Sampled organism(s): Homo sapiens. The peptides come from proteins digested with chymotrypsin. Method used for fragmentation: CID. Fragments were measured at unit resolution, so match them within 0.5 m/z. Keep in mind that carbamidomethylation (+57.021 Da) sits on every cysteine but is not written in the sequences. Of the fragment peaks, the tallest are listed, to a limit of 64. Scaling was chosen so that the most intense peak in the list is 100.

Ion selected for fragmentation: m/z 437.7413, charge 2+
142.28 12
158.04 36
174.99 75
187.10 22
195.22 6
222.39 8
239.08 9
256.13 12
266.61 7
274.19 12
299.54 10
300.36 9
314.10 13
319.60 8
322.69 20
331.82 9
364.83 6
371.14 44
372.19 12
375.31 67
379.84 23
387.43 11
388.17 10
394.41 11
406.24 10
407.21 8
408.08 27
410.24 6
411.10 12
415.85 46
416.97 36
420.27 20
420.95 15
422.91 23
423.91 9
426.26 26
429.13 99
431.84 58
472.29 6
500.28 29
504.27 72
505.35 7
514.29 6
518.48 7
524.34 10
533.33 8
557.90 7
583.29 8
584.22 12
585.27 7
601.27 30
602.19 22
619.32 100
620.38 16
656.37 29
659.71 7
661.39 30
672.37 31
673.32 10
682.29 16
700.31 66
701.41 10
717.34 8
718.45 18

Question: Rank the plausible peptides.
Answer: VRDETVR
Confidence in the match: confident

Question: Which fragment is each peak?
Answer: 158.04 = y1-NH3, 174.99 = y1, 239.08 = b2-NH3, 256.13 = b2, 274.19 = y2, 371.14 = b3, 372.19 = b3 13C, 375.31 = y3, 388.17 = y6^2, 472.29 = a4, 500.28 = b4, 504.27 = y4, 505.35 = y4 13C, 583.29 = b5-H2O, 584.22 = b5-NH3, 601.27 = b5, 619.32 = y5, 620.38 = y5 13C, 682.29 = b6-H2O, 700.31 = b6, 701.41 = b6 13C

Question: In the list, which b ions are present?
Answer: b2, b3, b4, b5 and b6.

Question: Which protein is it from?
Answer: Phosphatidylcholine-sterol acyltransferase (LCAT, P04180), residues 158 to 164.

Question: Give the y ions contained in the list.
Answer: y1, y2, y3, y4, y5 and y6.